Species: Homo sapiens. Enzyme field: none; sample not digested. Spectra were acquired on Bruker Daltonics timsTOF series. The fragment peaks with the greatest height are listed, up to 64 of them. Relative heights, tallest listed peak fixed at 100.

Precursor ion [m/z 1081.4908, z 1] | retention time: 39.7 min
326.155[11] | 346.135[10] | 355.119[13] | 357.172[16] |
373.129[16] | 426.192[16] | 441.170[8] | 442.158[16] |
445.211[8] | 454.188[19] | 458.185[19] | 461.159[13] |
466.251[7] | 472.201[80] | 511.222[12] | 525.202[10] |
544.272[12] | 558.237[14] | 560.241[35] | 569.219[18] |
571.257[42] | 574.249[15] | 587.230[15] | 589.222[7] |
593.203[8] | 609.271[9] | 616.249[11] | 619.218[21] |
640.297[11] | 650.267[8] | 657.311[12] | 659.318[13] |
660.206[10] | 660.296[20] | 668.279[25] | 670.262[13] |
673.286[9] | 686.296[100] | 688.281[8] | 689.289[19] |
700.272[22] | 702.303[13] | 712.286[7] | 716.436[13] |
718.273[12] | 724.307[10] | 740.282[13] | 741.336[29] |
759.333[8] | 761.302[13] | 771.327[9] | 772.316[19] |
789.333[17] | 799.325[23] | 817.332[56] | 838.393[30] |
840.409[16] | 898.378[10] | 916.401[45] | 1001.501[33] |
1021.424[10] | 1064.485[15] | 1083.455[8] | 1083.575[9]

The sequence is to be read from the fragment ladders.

The precursor ion at m/z 1081.4908 carries charge 1+, so its neutral mass is 1080.484 Da.

Series: b; read from: N-terminus; start: a proton (1.007):
b? 357.172: +356.165 = an unassigned stretch
b? 472.201: +115.029 = D
b? 571.257: +99.056 = V
b? 686.296: +115.039 = D
b? 817.332: +131.036 = M
b? 916.401: +99.069 = V
From the last b ion to the whole peptide (MH+, less water): 147.08 = F

What the steps support is [356.165 Da]DVDMVF; they leave the rest open.

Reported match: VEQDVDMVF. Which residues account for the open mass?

356.165 Da is VEQ, whose residues add up to 356.170.
The whole peptide comes to 1080.480 Da, against 1080.484 measured.

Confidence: 0.90
Peak labels: 511.222 is y4; 357.172 is b3; 472.201 is b4; 571.257 is b5; 686.296 is b6; 817.332 is b7; 916.401 is b8; 454.188 is b4-H2O; 668.279 is b6-H2O; 799.325 is b7-H2O; 898.378 is b8-H2O; 789.333 is a7; 346.135 is VDM internal; 355.119 is EQD-H2O internal; 373.129 is EQD internal; 445.211 is VDMV internal; 458.185 is QDVD internal; 461.159 is DVDM internal